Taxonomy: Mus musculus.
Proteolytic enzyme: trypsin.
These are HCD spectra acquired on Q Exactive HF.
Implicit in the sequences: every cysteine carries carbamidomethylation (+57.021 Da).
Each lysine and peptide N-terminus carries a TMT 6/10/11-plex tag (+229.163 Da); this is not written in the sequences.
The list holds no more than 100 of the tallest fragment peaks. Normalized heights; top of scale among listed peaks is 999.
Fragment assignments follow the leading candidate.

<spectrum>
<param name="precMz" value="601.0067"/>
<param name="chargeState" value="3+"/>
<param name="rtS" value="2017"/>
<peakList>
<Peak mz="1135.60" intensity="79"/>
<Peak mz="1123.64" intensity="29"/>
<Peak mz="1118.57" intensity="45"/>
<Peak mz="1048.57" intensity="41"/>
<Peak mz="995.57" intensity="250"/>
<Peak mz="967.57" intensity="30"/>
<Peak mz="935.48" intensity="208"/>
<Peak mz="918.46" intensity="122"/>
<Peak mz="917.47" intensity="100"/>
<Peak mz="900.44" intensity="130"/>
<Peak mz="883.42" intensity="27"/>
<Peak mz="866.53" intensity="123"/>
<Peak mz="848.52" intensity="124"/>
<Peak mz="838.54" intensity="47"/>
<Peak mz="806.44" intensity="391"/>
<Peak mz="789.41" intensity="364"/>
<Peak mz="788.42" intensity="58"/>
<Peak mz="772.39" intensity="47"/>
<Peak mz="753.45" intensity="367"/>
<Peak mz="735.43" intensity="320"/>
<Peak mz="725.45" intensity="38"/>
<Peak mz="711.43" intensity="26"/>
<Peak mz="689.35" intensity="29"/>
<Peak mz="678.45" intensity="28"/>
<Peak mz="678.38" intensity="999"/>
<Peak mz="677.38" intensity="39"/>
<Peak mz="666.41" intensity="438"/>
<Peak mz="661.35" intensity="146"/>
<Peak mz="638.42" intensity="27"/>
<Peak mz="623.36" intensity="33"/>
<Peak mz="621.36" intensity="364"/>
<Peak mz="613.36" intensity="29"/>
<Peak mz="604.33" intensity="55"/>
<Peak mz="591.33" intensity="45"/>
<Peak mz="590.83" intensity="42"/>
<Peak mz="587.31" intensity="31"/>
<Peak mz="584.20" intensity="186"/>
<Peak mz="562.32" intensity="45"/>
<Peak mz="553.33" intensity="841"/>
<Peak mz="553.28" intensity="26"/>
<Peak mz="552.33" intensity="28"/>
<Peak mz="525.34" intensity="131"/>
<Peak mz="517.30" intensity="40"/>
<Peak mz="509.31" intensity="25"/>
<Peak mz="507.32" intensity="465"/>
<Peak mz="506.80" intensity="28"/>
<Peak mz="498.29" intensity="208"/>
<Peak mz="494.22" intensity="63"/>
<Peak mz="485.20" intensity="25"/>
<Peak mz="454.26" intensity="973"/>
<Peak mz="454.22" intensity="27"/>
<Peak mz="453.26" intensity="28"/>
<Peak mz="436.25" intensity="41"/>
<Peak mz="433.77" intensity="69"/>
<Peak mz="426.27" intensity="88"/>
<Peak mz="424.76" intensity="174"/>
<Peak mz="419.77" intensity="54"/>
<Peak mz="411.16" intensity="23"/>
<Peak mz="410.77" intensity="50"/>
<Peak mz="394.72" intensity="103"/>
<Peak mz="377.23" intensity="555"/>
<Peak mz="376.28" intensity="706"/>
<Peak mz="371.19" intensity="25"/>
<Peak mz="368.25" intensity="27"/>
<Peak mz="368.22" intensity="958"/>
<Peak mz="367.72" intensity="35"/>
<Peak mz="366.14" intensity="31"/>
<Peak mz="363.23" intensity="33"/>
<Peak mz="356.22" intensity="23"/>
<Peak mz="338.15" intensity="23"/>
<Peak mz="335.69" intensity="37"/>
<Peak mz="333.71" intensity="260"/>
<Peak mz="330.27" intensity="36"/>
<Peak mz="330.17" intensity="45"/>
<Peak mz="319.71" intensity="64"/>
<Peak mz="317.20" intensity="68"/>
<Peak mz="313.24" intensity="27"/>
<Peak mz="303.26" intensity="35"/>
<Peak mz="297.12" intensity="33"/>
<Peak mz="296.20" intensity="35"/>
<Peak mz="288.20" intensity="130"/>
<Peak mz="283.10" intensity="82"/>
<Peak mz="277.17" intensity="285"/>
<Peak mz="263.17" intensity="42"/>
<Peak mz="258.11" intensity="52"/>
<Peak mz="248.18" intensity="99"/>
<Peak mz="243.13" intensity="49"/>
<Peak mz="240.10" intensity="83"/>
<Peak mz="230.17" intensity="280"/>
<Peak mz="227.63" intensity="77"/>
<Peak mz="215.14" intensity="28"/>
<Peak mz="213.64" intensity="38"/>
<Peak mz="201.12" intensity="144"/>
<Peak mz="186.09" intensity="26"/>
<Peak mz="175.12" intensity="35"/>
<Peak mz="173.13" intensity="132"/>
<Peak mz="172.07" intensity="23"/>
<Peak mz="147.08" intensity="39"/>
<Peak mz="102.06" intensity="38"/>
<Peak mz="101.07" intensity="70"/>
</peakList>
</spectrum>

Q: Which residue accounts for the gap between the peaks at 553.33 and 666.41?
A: Spacing 113.08 -> leucine or isoleucine (L/I), residue mass 113.08.

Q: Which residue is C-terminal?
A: Lysine, i.e. K.

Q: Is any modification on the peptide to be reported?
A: No modification to report.

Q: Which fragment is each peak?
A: 101.07 immonium Q | 102.06 immonium E | 172.07 int(GN) | 173.13 int(LS-CO) | 186.09 int(QG) | 201.12 int(LS) | 215.14 int(LE-CO) | 227.63 b2 2+ | 230.17 cleaved tag | 240.10 int(EQ-H2O) | 243.13 int(LE) | 258.11 int(EQ) | 277.17 b3 2+ | 317.20 b1 | 330.17 int(SLE) | 333.71 b4 2+ | 368.22 b5-H2O 2+ | 371.19 int(LEQ) | 376.28 y1 | 377.23 b5 2+ | 424.76 b6-H2O 2+ | 426.27 a2 | 433.77 b6 2+ | 436.25 b2-H2O | 454.26 b2 | 498.29 b7 2+ | 507.32 y2 | 525.34 a3 | 553.33 b3 | 562.32 b8 2+ | 590.83 b9 2+ | 591.33 b9 2+ isotope | 604.33 y3-NH3 | 621.36 y3 | 638.42 a4 | 661.35 y4-NH3 | 666.41 b4 | 678.38 y4 | 725.45 a5 | 735.43 b5-H2O | 753.45 b5 | 789.41 y5-NH3 | 806.44 y5 | 838.54 a6 | 848.52 b6-H2O | 866.53 b6 | 917.47 y6-H2O | 918.46 y6-NH3 | 935.48 y6 | 967.57 a7 | 995.57 b7 | 1048.57 y7 | 1118.57 y8-NH3 | 1123.64 b8 | 1135.60 y8

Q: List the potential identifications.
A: SHVLSLEQGNMK
Estimated confidence: 0.99
Not ruled out: none

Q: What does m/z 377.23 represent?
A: m/z 377.23 represents b5 2+, namely the first 5 residues (SHVLS), charge 2+.

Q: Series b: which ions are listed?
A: b1, b2, b3, b4, b5, b6, b7, b8 and b9.